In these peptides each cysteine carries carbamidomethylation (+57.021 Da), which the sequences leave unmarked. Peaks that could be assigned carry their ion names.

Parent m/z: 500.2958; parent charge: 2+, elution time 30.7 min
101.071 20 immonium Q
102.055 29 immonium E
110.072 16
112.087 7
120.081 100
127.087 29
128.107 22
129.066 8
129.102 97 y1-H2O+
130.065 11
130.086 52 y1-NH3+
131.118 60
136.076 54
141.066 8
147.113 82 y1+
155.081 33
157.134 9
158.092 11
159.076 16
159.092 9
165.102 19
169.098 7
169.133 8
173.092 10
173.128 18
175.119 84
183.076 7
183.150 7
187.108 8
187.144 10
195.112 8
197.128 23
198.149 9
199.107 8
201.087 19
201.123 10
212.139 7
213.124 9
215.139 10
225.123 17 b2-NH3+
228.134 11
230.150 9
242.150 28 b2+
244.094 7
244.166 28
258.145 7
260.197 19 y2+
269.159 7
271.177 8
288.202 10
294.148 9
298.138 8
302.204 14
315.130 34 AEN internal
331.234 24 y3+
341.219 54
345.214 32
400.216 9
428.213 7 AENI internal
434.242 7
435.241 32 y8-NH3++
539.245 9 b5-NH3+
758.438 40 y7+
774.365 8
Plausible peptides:
* LQAENIALK 95%
Chemical formula: C44H78N12O14 | Theoretical neutral mass: 998.5760 Da | Mass error: +1.0 ppm | Share of listed intensity explained: 35% | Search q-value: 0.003 | Species: Phaeodactylum tricornutum | Measured neutral mass: 998.577 Da

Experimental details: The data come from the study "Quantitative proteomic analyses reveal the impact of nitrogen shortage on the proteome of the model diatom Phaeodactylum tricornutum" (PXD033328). Biological source: Phaeodactylum tricornutum. Conditions of this sample: strain: Pt1 CCMP2561; material: cells; time: 7 days. The protein sample was treated with trypsin for digestion. Instrument and fragmentation method: Q Exactive HF, HCD.